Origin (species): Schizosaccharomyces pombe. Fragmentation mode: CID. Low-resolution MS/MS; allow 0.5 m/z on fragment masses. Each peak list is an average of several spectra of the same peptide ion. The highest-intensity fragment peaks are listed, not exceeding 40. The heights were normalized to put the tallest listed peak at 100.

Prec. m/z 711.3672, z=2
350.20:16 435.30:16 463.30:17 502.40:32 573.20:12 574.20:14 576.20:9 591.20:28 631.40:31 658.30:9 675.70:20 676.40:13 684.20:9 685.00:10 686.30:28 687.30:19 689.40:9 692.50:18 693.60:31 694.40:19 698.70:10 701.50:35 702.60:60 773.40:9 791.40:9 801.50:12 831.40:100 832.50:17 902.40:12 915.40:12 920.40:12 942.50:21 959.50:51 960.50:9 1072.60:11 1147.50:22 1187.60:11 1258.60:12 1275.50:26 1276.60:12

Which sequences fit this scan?
FSDLQLSENIQK (prob. 0.99)

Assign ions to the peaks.
mz,ion
831.40,y7
702.60,parent-18^2
959.50,y8
502.40,y4
631.40,y5
591.20,b5
686.30,b6-18
1275.50,b11
1147.50,b10
942.50,y8-17
463.30,b4
832.50,y7 13C
435.30,a4
350.20,b3
574.20,b5-17
676.40,a6
1258.60,b11-17
573.20,b5-18
1276.60,b11 13C
920.40,b8
902.40,b8-18
1072.60,y9
1187.60,y10
960.50,y8 13C
791.40,b7
773.40,b7-18

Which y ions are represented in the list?
y4, y5, y7, y8, y9 and y10.